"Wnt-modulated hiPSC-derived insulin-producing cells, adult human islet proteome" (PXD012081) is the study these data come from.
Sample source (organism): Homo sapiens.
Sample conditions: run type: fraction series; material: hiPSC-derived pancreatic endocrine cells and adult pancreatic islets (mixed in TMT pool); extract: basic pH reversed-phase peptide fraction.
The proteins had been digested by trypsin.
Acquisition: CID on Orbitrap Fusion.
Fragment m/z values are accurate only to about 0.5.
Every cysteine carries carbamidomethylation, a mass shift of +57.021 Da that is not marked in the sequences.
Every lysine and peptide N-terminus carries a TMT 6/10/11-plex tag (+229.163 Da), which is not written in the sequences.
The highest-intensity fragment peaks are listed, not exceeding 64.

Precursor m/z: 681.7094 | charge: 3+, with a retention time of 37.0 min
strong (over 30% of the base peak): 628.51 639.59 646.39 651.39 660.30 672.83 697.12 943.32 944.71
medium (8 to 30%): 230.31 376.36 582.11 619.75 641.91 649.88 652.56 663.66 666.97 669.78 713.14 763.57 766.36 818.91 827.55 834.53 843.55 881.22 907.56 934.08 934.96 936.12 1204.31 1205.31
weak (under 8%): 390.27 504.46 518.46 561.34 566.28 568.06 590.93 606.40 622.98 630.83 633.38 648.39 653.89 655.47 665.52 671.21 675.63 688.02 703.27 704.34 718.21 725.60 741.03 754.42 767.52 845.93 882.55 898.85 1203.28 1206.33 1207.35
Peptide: CQTVSKDDFQK 0.99
Modified residues: only the fixed ones
Theoretical neutral mass: 2042.1075 Da
Precursor mass error: -0.6 ppm
Intensity explained: 39%
Bond coverage: 10 of 10
Protein match: Probable E3 ubiquitin-protein ligase HECTD4 (HECTD4, Q9Y4D8)
Protein positions: 425-435
Organism: Homo sapiens
Neutral mass: 2042.106 Da
Residues the ladder does not order: none
Fragment ions: 376.36 = y1, 390.27 = b1, 504.46 = y2, 518.46 = b2, 582.11 = b6^2+, 619.75 = y6^2+, 633.38 = y3-H2O, 639.59 = b7^2+, 651.39 = y3, 652.56 = y3 M+1, 663.66 = y7^2+, 688.02 = b8-H2O^2+, 697.12 = b8^2+, 713.14 = y8^2+, 718.21 = b4, 763.57 = y9^2+, 766.36 = y4, 767.52 = y4 M+1, 827.55 = y10^2+, 834.53 = b10^2+